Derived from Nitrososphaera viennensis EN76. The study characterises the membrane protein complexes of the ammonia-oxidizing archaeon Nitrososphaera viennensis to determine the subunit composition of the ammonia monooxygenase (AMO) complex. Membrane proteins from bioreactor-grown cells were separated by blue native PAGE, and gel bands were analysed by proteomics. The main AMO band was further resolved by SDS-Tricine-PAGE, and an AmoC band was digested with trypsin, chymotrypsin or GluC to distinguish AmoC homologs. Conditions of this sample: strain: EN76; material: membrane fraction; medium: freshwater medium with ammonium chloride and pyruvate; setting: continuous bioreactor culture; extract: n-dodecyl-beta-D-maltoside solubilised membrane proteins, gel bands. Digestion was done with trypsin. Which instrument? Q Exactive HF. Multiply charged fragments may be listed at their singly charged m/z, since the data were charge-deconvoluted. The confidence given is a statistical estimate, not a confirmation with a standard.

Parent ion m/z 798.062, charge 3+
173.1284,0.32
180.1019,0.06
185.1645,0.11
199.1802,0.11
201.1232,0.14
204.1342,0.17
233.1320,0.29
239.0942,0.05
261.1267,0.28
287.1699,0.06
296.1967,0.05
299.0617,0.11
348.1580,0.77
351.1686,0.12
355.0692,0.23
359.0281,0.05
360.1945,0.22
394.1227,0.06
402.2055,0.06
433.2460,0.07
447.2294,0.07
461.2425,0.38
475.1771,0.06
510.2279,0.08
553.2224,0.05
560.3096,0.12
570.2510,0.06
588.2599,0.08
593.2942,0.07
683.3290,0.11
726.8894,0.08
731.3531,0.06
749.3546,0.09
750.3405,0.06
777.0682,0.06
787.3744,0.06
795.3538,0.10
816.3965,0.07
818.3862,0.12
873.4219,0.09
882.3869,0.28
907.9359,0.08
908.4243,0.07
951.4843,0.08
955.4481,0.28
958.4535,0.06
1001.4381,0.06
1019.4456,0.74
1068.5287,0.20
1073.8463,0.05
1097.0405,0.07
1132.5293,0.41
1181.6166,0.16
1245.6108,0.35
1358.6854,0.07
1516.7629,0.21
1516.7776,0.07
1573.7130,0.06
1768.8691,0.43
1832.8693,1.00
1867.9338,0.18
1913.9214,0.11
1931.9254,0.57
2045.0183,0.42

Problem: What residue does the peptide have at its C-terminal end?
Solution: Lysine (K).

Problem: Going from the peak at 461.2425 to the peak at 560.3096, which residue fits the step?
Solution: The step is 99.0671; valine (V) has residue mass 99.0684 and matches it.

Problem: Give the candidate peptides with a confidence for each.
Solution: SLM(ox)LVSNDGTILIHSSDELM(ox)GK
Confidence in the match: 99%

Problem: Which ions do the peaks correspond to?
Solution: [(173.1284, "a2"), (201.1232, "b2"), (204.1342, "y2"), (233.1320, "int(LM(ox)-CO)"), (261.1267, "int(LM(ox))"), (287.1699, "y3-CH4SO"), (348.1580, "b3"), (351.1686, "y3"), (360.1945, "int(M(ox)LV)"), (433.2460, "a4"), (447.2294, "y4-NH3"), (461.2425, "b4"), (510.2279, "y9++"), (560.3096, "b5"), (593.2942, "y5"), (731.3531, "y20+++"), (795.3538, "y7"), (816.3965, "y15++"), (818.3862, "y8-CH4SO"), (873.4219, "y16++"), (882.3869, "y8"), (907.9359, "y17-H2O++"), (908.4243, "y17-NH3++"), (955.4481, "y9-CH4SO"), (1001.4381, "y9-H2O"), (1019.4456, "y9"), (1068.5287, "y10-CH4SO"), (1132.5293, "y10"), (1181.6166, "y11-CH4SO"), (1245.6108, "y11"), (1358.6854, "y12"), (1516.7629, "y14"), (1768.8691, "y17-CH4SO"), (1832.8693, "y17"), (1867.9338, "y18-CH4SO"), (1913.9214, "y18-H2O"), (1931.9254, "y18"), (2045.0183, "y19")]